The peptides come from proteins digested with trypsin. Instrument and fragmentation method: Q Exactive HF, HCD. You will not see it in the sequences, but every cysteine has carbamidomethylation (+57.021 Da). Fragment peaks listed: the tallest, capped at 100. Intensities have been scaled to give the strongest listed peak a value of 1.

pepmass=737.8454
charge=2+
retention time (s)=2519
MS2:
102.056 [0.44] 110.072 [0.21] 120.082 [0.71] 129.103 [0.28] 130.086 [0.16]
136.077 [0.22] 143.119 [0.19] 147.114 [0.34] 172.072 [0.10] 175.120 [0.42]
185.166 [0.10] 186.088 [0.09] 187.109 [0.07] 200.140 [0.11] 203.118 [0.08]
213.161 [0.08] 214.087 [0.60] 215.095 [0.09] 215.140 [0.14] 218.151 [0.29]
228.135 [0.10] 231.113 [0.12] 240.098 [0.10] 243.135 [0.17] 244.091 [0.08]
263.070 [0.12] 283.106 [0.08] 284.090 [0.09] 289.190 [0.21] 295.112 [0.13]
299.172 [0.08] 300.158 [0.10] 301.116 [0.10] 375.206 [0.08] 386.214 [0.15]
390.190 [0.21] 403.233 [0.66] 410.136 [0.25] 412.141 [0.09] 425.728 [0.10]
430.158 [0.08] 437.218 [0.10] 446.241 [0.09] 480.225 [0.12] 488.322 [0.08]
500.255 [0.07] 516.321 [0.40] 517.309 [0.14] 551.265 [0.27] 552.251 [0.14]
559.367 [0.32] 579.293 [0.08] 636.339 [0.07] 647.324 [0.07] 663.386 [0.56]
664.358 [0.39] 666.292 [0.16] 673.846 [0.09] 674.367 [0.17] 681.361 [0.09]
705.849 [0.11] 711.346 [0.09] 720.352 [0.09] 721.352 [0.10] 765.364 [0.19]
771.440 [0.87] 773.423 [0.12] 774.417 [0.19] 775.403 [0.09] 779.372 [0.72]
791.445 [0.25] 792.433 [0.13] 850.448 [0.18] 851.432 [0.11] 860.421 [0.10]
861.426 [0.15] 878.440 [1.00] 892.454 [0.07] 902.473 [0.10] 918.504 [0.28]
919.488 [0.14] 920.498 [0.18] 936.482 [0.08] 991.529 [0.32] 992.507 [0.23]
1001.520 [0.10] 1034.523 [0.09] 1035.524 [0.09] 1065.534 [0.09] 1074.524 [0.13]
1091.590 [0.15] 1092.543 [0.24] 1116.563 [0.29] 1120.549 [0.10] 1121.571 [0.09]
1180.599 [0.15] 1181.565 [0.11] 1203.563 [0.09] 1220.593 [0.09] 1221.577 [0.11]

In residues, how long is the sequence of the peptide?
Its length is 12 residues.

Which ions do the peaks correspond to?
175.12 [y1 +R], 488.32 [y4 +SLI], 559.37 [y5 +A], 771.44 [y7 +PD], 386.21 [y7(2+)], 918.50 [y8 +F], 1065.53 [y9 +M(+15.99)], 295.11 [b2 +FM(+15.99)], 410.14 [b3 +D], 1116.56 [y10-64], 231.11 [b2-64], 120.08 [immonium F]

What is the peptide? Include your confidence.
FM(+15.99)DM(+15.99)FPDASLIR
How sure: 99%
Could also be: n/a
Likely co-fragmented peptide: LGEHNIDVLEGNEQFINAAK/3 at m/z 737.71, with 147.11 [y1], 218.15 [y2], 300.16 [b3], 403.23 [y4], 437.22 [b4], 663.39 [y6], 779.37 [b7], 791.45 [y7], 878.44 [b8], 991.53 [b9], 1034.52 [y9], 1220.59 [y11]